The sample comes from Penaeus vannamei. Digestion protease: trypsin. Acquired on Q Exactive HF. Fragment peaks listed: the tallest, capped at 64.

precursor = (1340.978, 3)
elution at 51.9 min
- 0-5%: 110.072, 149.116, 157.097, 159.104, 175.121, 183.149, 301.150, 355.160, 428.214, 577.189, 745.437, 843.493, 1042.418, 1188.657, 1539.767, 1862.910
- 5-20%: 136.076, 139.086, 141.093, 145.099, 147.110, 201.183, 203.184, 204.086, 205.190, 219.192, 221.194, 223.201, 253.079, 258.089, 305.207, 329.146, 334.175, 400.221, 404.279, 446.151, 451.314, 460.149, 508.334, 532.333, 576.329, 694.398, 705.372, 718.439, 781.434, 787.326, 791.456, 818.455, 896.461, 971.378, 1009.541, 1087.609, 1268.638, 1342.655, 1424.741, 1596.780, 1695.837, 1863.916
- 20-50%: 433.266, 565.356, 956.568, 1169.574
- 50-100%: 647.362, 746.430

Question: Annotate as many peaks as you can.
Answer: y1 at 451.314 | y2 at 508.334 | y3 at 565.356 | y4 at 694.398 | y5 at 781.434 | y6 at 896.461 | y7 at 1009.541 | y8 at 1169.574 | y9 at 1268.638 | y11 at 1424.741 | y12 at 1539.767 | y13 at 1596.780 | y14 at 1695.837 | b1 at 433.266 | b2 at 532.333 | b3 at 647.362 | b4 at 746.430 | b5 at 843.493 | b6 at 956.568 | a4 at 718.439 | internal VG at 157.097 | internal VGN[+0.9840]G at 329.146 | internal AVY at 334.175 | internal TNDD at 446.151 | immonium Y at 136.076

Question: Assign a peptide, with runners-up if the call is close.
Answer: [+304.2054]-QVDVPIM[+15.9949]TNDDC[+57.0215]NAVYGIVGN[+0.9840]GVVC[+57.0215]IDSEGGK[+304.2054]
Probability correct: 90%
Other possibilities: nothing close

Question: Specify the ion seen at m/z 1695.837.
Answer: The peak at m/z 1695.837 comes from y14, that is, the last 14 residues (VGNGVVCIDSEGGK), charge 1+.